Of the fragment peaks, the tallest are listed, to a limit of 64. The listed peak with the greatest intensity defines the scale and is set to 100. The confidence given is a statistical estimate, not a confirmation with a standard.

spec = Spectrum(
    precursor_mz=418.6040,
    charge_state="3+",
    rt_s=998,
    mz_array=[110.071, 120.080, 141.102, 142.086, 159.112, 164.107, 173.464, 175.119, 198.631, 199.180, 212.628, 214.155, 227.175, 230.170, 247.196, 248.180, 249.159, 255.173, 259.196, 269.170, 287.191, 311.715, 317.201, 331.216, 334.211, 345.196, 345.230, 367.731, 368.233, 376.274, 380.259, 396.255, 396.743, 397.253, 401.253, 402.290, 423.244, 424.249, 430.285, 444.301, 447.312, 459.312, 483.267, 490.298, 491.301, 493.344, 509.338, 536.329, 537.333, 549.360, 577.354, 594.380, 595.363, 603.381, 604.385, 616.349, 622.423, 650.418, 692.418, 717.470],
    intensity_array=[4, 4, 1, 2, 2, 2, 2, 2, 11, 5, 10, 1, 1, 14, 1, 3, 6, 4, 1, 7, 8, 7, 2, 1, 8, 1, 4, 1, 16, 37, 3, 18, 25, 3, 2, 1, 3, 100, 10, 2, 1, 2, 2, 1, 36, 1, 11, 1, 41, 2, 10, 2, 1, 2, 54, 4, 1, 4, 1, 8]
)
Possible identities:
1) [+229.1629]-GHLILDK[+229.1629] (0.99)
Molecular formula: C52[13C]8H102N12[15N]2O14 | Theoretical neutral mass: 1252.7909 Da | Intensity explained: 69% | Protein: Uncharacterized protein (CTHT_0054260, G0SBP0) | Position in protein: 459-465 | Measured neutral mass: 1252.790 Da
Labelled peaks: b2 (424.25), y3 (604.39), b3 (537.33), y1 (376.27), y2 (491.30), a2 (396.26), intact tag (230.17), a3 (509.34), b2++ (212.63), b1 (287.19), y4 (717.47), b3++ (269.17), LI-CO internal (199.18), b4 (650.42), immonium H (110.07), LI internal (227.18), a4 (622.42), a1 (259.20)

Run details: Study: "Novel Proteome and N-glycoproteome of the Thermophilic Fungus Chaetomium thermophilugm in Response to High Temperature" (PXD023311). In terms of species, the sample is from Thermochaetoides thermophila. Sample details: strain: CGMCC 3.17990; material: mycelium; medium: CCM medium; time: 3 days growth; temperature: 30, 50 and 55 °C mixed in one TMT set; fraction: 11. Proteolytic enzyme: trypsin. Spectra from Q Exactive Plus, fragmentation method HCD.